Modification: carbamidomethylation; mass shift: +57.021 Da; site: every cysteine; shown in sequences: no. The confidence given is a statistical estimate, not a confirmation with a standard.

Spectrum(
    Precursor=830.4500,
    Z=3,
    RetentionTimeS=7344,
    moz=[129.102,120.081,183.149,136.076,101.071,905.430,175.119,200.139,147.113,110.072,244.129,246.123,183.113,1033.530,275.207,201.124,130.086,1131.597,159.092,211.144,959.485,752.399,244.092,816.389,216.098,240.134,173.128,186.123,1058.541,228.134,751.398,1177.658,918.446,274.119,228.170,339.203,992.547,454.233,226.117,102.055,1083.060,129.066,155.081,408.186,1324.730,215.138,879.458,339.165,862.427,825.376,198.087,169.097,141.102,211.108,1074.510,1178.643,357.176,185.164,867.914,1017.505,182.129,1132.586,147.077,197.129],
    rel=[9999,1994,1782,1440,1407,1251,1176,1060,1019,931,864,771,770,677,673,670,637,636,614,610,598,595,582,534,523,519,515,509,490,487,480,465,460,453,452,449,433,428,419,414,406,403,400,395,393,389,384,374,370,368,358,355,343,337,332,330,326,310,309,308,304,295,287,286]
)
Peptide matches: {"VKPLQDQNELFGKIQAEFEKK": "90%"}
Mods: none
Formula: C113H181N29O34
Matched intensity: 44%
Backbone bonds with an ion: 9 of 20
From protein: Splicing factor 3A subunit 3 (SF3A3, Q12874)
Measured neutral mass: 2488.328 Da
Stretches of unproven order: V1-K2, L4-L10, G12-K13, A16-E19
Fragment assignments: {"101.071": "Imm-Q", "102.055": "Imm-E", "120.081": "Imm-F", "129.102": "y1-H2O", "130.086": "y1-NH3", "147.113": "y1", "211.144": "b2-NH3", "228.170": "b2", "275.207": "y2", "751.398": "y6", "862.427": "y7-NH3", "879.458": "y7", "992.547": "y8", "1083.060": "y18²⁺", "1131.597": "y19²⁺", "1177.658": "y10", "1324.730": "y11"}

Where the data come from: The sample material stems from Homo sapiens. Conditions of this sample: material: peripheral blood mononuclear cells; treatment: untreated control; extract: nuclear proteins; method: Q Exactive LC-MS/MS. Enzyme: trypsin. Which fragmentation method? HCD.